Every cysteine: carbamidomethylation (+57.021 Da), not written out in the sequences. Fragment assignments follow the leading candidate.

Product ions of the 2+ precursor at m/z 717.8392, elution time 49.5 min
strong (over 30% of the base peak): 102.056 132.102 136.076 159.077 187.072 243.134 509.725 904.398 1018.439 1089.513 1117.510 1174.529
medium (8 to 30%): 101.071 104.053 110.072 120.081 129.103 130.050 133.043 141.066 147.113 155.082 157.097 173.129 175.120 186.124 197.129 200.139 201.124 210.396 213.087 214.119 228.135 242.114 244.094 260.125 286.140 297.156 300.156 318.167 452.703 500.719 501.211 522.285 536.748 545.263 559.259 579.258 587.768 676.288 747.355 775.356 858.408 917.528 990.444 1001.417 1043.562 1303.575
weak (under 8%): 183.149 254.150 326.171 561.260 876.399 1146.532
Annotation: 509.725: b8++, 1018.439: b8+, 187.072: internal-GE, 243.134: y2-H2O+, 1089.513: a9+, 904.398: b7+, 1174.529: b10+, 1117.510: b9+, 159.077: internal-GE-CO, 102.056: Imm-E, 132.102: y1+, 120.081: Imm-F, 129.103: internal-VG-CO, 133.043: a1+, 500.719: b8-H2O++, 775.356: b6+, 452.703: b7++, 1001.417: b8-NH3+, 214.119: internal-NV, 186.124: internal-NV-CO, 286.140: internal-VGE, 559.259: b9++, 1303.575: b11+, 244.094: internal-EN, 300.156: y3-H2O+, 157.097: internal-VG, 501.211: b8-NH3++, 579.258: b10-NH3++, 676.288: b5+, 318.167: y3+, 587.768: b10++, 990.444: a8+, 876.399: a7+, 561.260: b4+, 1146.532: a10+
Plausible peptides:
1. CPFRDVENVGEL | almost certain, 99%
PTMs: only the fixed ones
Calculated monoisotopic mass: 1433.6609 Da
Intensity explained: 73%
Cleavages seen: 8 of 11
Peptide ends: one end was not made by the enzyme
Order not fixed by the main ion series: C1-R4

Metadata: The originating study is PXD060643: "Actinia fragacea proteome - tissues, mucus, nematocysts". The sample under study is from Actinia fragacea. Sample details: extract: SDT buffer protein extract, trypsin digest. The sample was digested using trypsin. Acquisition: HCD on Q Exactive HF.